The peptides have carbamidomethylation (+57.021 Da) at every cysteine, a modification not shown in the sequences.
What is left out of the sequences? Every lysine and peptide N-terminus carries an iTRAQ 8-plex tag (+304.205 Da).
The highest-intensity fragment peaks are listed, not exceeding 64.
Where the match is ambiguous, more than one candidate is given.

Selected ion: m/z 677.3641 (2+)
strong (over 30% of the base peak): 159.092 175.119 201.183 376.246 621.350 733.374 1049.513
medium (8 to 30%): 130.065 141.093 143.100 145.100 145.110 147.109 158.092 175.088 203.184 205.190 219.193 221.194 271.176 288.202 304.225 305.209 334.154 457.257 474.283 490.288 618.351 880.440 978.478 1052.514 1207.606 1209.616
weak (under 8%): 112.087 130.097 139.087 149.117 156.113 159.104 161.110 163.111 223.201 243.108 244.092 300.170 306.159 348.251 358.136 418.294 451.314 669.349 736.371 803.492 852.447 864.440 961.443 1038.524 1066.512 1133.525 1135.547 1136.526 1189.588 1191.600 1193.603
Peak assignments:
m/z 175.119: y(1)
m/z 288.202: y(2)
m/z 474.283: y(3)
m/z 621.350: y(4)
m/z 736.371: y(5)
m/z 864.440: y(6)
m/z 978.478: y(7)
m/z 376.246: b(1)
m/z 490.288: b(2)
m/z 618.351: b(3)
m/z 733.374: b(4)
m/z 880.440: b(5)
m/z 1066.512: b(6)
m/z 158.092: y(1)-17
m/z 271.176: y(2)-17
m/z 457.257: y(3)-17
m/z 961.443: y(7)-17
m/z 1049.513: b(6)-17
m/z 348.251: a(1)
m/z 852.447: a(5)
m/z 1038.524: a(6)
m/z 243.108: internal NQ
m/z 244.092: internal QD
m/z 300.170: internal WI
m/z 306.159: internal FW-28
m/z 334.154: internal FW
m/z 358.136: internal NQD
m/z 112.087: imm(R-17)
m/z 159.092: imm(W)
Candidate sequences:
- ANQDFWIR (confidence 0.99)
Modifications: only the fixed ones; Elemental formula: C55[13C]7H92N17[15N]O16; Calculated monoisotopic mass: 1352.7144 Da; Bonds covered: 7 of 7; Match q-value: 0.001; From protein: Bicarbonate transport system substrate-binding protein (MAE_19990, B0JXJ4); Organism: Microcystis aeruginosa; Precursor neutral mass: 1352.714 Da; Residues the ladder does not order: none

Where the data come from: This sample is of Microcystis aeruginosa origin. Conditions of this sample: strain: FACHB-905; material: cells; medium: BG-11 with varied phosphorus; time: 7 days; mixed conditions: phosphorus 5.4 mg/L (2 replicates), 0.054 mg/L (3 replicates), 0 mg/L (3 replicates); fraction: SCX fraction 6. Proteins were proteolysed with trypsin. Note that the data were acquired on Q Exactive HF with HCD fragmentation.